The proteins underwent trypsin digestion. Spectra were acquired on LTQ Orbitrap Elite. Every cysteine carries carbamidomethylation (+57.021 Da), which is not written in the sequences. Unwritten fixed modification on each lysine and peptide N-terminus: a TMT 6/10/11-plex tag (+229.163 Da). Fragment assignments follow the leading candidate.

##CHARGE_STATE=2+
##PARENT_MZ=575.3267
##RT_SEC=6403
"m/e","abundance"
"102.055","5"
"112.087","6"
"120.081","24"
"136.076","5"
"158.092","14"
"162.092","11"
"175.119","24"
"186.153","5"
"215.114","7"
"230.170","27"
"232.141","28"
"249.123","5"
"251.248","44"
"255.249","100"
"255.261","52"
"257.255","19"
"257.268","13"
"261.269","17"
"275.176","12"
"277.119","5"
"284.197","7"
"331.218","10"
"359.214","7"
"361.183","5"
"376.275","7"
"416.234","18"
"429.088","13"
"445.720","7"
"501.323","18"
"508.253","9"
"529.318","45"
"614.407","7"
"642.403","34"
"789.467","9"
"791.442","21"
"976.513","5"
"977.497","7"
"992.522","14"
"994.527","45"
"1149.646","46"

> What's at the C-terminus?
Arginine, symbol R.

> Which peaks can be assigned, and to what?
y1 (175.119) | y2 (232.141) | y3 (361.183) | y4 (508.253) | y7 (791.442) | b1 (359.214) | b2 (416.234) | b3 (529.318) | b4 (642.403) | b5 (789.467) | y1-17 (158.092) | y2-17 (215.114) | a1 (331.218) | a3 (501.323) | a4 (614.407) | parent (1149.646) | int. GLL (284.197) | imm(E) (102.055) | imm(R-17) (112.087) | imm(F) (120.081) | whole tag (230.170)

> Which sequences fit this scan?
EGLLFEGR
Estimated confidence: firm, 99%
Other contenders: none found

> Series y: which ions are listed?
y1, y2, y3, y4 and y7.

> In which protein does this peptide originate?
hexokinase (A0A3Q2DG17), residues 316 to 323 (other genes whose proteins hold it: 2).